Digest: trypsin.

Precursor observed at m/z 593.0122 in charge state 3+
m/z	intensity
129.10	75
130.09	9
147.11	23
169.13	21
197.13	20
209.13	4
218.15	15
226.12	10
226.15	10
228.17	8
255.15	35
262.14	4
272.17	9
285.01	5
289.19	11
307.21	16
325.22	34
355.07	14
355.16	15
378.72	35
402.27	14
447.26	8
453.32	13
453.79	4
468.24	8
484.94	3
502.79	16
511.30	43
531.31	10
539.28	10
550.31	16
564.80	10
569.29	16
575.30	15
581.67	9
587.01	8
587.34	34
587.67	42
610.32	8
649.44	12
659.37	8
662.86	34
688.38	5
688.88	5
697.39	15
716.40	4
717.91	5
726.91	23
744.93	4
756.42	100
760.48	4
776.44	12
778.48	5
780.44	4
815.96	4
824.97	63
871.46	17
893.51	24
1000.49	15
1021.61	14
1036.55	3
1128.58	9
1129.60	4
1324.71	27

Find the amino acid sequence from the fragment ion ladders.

The uncharged mass of the precursor at m/z 593.0122 (3+) is 1776.015 Da.

y series | from C-terminus | start H2O + H+ (19.018):
y1 147.11: +128.09 = K
y2 218.15: +71.04 = A
y3 289.19: +71.04 = A
y4 402.27: +113.08 = L/I
y5 531.31: +129.04 = E
y6 659.37: +128.06 = Q
y7 756.42: +97.05 = P
y8 871.46: +115.04 = D
y9 1000.49: +129.03 = E
y10 1128.58: +128.09 = K
y12 1324.71: +196.13 = a gap, perhaps P + V
What remains between the final y ion and the whole peptide (MH+)? 452.31 = a gap, left open

b ladder, starting at 1.007 for a proton, read from the N-terminus:
b2 226.15: +225.14 = a gap, perhaps K + P
b3 325.22: +99.07 = V
b4 453.32: +128.10 = K
b6 649.44: +196.12 = a gap, perhaps P + V
b? 1021.61: +372.17 = maybe W + W

Reading, N- to C-terminus: {225.14}VK{196.12}KEDPQELAAK (unresolved stretches are given as masses). Read L as L or I.

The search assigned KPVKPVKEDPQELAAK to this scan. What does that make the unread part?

KP weighs 225.148, for the gap of 225.14.
PV weighs 196.121, for the gap of 196.12.
Its calculated mass is 1776.015 Da, and the precursor gives 1776.015.

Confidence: 0.99
Peak annotations:
mz,ion
147.11,y1
218.15,y2
289.19,y3
402.27,y4
531.31,y5
659.37,y6
756.42,y7
378.72,y7(2+)
871.46,y8
1000.49,y9
1128.58,y10
564.80,y10(2+)
1324.71,y12
662.86,y12(2+)
726.91,y13(2+)
484.94,y13(3+)
776.44,y14(2+)
824.97,y15(2+)
550.31,y15(3+)
226.15,b2
325.22,b3
453.32,b4
649.44,b6
453.79,b8(2+)
1021.61,b9
511.30,b9(2+)
688.38,b12(2+)
744.93,b13(2+)
780.44,b14(2+)
815.96,b15(2+)
129.10,y1-H2O
130.09,y1-NH3
717.91,y13-H2O(2+)
209.13,b2-NH3
307.21,b3-H2O
502.79,b9-NH3(2+)
587.01,prec-H2O(3+)
587.34,prec-NH3(3+)
169.13,int(PV-CO)
197.13,int(PV)
226.12,int(PQ)
228.17,int(VK)
355.16,int(PQE)
468.24,int(PQEL)
539.28,int(PQELA)
569.29,int(PVKED)
610.32,int(PQELAA)
587.67,prec-NH3(3+) isotope
688.88,b12(2+) isotope